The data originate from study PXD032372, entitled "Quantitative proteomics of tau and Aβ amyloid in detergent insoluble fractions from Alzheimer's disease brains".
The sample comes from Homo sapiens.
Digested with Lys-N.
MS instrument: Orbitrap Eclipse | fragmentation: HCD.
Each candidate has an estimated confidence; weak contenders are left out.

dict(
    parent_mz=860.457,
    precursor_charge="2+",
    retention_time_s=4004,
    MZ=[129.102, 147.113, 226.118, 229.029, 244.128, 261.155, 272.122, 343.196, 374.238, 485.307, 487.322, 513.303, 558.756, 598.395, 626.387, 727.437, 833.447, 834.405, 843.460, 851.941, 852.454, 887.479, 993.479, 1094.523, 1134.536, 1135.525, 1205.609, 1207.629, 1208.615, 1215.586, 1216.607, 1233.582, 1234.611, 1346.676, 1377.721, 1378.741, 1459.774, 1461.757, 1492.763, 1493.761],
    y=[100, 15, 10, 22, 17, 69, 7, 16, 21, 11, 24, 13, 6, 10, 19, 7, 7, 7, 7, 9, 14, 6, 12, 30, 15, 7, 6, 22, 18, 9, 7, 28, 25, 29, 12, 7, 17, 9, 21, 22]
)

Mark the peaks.
147.113: y1 +K; 261.155: y2 +N; 374.238: y3 +I; 487.322: y4 +L; 833.447: y7 +C[Carbamidomethyl]SV; 993.479: y8 +C[Carbamidomethyl]; 1094.523: y9 +T; 1207.629: y10 +L; 1377.721: y12 +GL; 1492.763: y13 +D; 343.196: b3 +KVD; 513.303: b5 +GL; 626.387: b6 +L; 727.437: b7 +T; 887.479: b8 +C[Carbamidomethyl]; 1134.536: b10 +C[Carbamidomethyl]S; 1233.582: b11 +V; 1346.676: b12 +L; 1459.774: b13 +I; 129.102: y1-H2O; 244.128: y2-NH3; 558.756: b10-H2O^2; 1215.586: b11-H2O; 485.307: a5; 598.395: a6; 851.941: precursor-NH3^2; 272.122: internal-VDG; 1493.761: y13+i

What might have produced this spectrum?
KVDGLLTC[Carbamidomethyl]C[Carbamidomethyl]SVLINK [very high, 99%]